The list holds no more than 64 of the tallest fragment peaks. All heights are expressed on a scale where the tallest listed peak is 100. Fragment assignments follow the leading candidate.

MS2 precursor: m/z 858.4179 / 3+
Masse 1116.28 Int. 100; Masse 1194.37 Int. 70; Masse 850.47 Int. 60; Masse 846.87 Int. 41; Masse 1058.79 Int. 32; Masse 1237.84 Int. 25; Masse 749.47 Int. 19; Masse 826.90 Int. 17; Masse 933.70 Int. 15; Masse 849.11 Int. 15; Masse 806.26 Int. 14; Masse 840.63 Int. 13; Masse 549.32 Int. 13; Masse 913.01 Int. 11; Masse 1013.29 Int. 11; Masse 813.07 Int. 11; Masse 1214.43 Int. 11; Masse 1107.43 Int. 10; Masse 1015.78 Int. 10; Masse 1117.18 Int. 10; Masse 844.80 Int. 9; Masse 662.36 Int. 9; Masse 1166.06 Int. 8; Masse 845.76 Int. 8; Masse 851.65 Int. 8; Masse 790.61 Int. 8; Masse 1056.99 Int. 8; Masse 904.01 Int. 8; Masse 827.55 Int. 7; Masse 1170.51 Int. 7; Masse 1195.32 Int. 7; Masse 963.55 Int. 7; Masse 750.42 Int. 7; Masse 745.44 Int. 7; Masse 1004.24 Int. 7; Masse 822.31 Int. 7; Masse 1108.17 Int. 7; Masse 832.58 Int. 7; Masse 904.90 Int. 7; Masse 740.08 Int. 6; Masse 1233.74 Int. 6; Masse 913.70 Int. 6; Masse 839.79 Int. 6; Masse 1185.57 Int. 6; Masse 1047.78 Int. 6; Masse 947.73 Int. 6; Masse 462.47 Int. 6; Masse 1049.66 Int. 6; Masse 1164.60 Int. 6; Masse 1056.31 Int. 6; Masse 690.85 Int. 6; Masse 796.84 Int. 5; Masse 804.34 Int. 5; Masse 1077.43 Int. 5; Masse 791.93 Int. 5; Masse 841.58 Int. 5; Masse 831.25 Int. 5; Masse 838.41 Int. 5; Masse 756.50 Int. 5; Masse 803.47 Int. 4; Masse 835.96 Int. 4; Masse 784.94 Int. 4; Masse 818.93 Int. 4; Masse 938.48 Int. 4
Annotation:
  462.47 y4
  549.32 y5
  662.36 y6
  749.47 y7
  850.47 y8
  963.55 y9
  1164.60 y11
  745.44 y14++
  826.90 y15++
  933.70 y17++
  1058.79 y19++
  1116.28 y20++
  1166.06 y21++
  1194.37 y22++
  1237.84 y23++
  822.31 b8
  806.26 b15++
  913.01 b17++
  1013.29 b19++
  1214.43 b23++
  804.34 b8-H2O
  750.42 y7 isotope
  851.65 y8 isotope
Top candidate: VSGVDSYNVYHSTSNITSLSDLSK [99%]
PTMs: none | Chemical formula: C110H173N29O42 | Error: +1.0 ppm

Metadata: Organisms in this study: Bathymodiolus thermophilus and Bathymodiolus azoricus. Conditions of this sample: material: gill tissue. Digestion enzyme: trypsin. Expect fragment mass errors of up to 0.5 m/z.